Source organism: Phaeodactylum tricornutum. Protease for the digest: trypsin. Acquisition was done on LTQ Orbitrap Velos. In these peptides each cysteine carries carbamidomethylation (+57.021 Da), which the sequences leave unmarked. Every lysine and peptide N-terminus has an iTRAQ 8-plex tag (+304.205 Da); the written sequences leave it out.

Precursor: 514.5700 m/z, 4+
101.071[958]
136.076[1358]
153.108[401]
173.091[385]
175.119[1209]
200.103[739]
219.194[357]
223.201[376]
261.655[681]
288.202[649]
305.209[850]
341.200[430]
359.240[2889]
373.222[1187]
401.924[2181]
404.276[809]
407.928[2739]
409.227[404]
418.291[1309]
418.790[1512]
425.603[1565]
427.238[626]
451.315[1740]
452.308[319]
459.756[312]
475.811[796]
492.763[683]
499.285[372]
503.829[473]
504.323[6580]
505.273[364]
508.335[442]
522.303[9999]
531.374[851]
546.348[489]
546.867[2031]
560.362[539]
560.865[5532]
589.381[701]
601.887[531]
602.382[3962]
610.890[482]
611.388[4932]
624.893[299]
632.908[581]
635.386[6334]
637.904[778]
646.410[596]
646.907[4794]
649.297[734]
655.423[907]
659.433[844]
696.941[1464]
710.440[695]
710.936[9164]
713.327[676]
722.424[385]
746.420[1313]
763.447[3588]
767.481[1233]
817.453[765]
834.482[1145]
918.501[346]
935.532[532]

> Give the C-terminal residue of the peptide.
Arginine, written R.

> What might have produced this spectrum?
VKGGGITAQIYAIR (confidence 99%)

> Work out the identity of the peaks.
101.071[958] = immonium Q
136.076[1358] = immonium Y
153.108[401] = unknown
173.091[385] = int TA
175.119[1209] = y1
200.103[739] = int AQ
219.194[357] = unknown
223.201[376] = unknown
261.655[681] = y4^2+
288.202[649] = y2
305.209[850] = whole tag
341.200[430] = unknown
359.240[2889] = y3
373.222[1187] = unknown
401.924[2181] = unknown
404.276[809] = b1
407.928[2739] = unknown
409.227[404] = y7-17^2+
418.291[1309] = unknown
418.790[1512] = b2^2+
425.603[1565] = unknown
427.238[626] = unknown
451.315[1740] = unknown
452.308[319] = unknown
459.756[312] = y8-17^2+
475.811[796] = b4^2+
492.763[683] = unknown
499.285[372] = unknown
503.829[473] = unknown
504.323[6580] = b5^2+
505.273[364] = y4-17
508.335[442] = unknown
522.303[9999] = y4
531.374[851] = unknown
546.348[489] = unknown
546.867[2031] = unknown
560.362[539] = unknown
560.865[5532] = b6^2+
589.381[701] = unknown
601.887[531] = unknown
602.382[3962] = b7-18^2+
610.890[482] = unknown
611.388[4932] = b7^2+
624.893[299] = unknown
632.908[581] = unknown
635.386[6334] = y5
637.904[778] = b8-18^2+
646.410[596] = unknown
646.907[4794] = b8^2+
649.297[734] = unknown
655.423[907] = unknown
659.433[844] = unknown
696.941[1464] = unknown
710.440[695] = unknown
710.936[9164] = b9^2+
713.327[676] = unknown
722.424[385] = unknown
746.420[1313] = y6-17
763.447[3588] = y6
767.481[1233] = b10^2+
817.453[765] = y7-17
834.482[1145] = y7
918.501[346] = y8-17
935.532[532] = y8

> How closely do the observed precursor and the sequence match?
The error is +2.3 ppm, given a calculated m/z of 514.5688.

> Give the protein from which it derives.
40S ribosomal protein S16 (PHATRDRAFT_17519, B7FPK3), residues 69 to 82.

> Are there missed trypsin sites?
n = 1; after K2.

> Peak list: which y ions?
y1, y2, y3, y4, y5, y6, y7 and y8.